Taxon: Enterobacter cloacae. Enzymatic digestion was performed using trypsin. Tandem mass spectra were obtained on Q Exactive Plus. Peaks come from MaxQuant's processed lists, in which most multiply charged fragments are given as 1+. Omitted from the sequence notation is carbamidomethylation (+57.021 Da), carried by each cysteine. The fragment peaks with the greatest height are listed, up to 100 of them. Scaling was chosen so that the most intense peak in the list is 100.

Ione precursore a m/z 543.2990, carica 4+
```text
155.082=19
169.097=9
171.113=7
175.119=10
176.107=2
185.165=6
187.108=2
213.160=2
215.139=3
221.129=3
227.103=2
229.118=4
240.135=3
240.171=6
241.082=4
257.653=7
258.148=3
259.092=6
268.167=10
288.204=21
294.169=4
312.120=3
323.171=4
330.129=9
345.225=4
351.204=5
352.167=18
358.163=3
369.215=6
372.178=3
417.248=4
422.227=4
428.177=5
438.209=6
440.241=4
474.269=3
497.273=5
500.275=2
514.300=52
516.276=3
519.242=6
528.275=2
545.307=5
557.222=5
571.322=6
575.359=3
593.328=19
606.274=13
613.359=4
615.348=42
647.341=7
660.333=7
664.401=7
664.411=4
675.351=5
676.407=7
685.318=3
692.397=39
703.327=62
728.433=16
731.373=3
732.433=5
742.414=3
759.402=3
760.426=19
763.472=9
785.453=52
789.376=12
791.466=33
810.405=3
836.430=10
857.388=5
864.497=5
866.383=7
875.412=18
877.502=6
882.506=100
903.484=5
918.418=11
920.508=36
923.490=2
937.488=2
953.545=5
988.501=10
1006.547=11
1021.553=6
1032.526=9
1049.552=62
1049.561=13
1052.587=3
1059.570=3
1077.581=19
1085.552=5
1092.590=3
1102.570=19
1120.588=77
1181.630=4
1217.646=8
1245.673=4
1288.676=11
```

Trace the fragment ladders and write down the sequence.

Precursor m/z 543.2990, charge 4+, neutral mass 2169.167 Da.

Here is the y series, read from the C-terminus and starting from water plus a proton (19.018):
y1 175.119: +156.101 = R
y2 288.204: +113.085 = L/I
y3 417.248: +129.044 = E
y4 514.300: +97.052 = P
y5 615.348: +101.048 = T
y6 728.433: +113.085 = L/I
y7 785.453: +57.020 = G
y8 882.506: +97.053 = P
y9 953.545: +71.039 = A
Interval from the last y ion to the full peptide (MH+): 1216.63 = an unread stretch

The b ions, taken from the N-terminus, build up from a proton (1.007):
b2 294.169: +293.162 = possibly H + R (order not shown)
b3 422.227: +128.058 = Q
b4 593.328: +171.101 = K(+43.01)
b5 692.397: +99.069 = V
b6 791.466: +99.069 = V
b7 920.508: +129.042 = E
b8 1049.552: +129.044 = E
b9 1120.588: +71.036 = A
b10 1217.646: +97.058 = P
b11 1288.676: +71.030 = A

Putting the steps together: <gap 293.162>QK[Carbamyl]VVEEAPAPGLTPELR. This is not a full sequence. Leu and Ile weigh the same, so both are written L.

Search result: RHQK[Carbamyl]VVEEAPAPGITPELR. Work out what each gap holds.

- RH: calculated 293.160, observed 293.162
Peptide mass: 2169.165 Da (calculated).

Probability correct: 0.90
Fragment ions: 155.082: internal-PG, 169.097: internal-AP, 171.113: internal-GI, 175.119: y1, 215.139: internal-IT, 227.103: internal-PE, 229.118: internal-VE, 240.135: internal-APA, 241.082: internal-EE-H2O, 257.653: y4^2, 259.092: internal-EE, 268.167: internal-PGI, 288.204: y2, 294.169: b2, 312.120: internal-EEA-H2O, 323.171: internal-PAPG, 330.129: internal-EEA, 358.163: internal-VEE, 369.215: internal-PGIT, 417.248: y3, 422.227: b3, 497.273: y4-NH3, 514.300: y4, 516.276: b8-H2O^2, 593.328: b4, 615.348: y5, 664.401: a5, 692.397: b5, 728.433: y6, 763.472: a6, 785.453: y7, 791.466: b6, 864.497: y8-H2O, 882.506: y8, 903.484: b7-NH3, 920.508: b7, 953.545: y9, 1021.553: a8, 1032.526: b8-NH3, 1049.552: b8, 1092.590: a9, 1102.570: b9-H2O, 1120.588: b9, 1217.646: b10, 1288.676: b11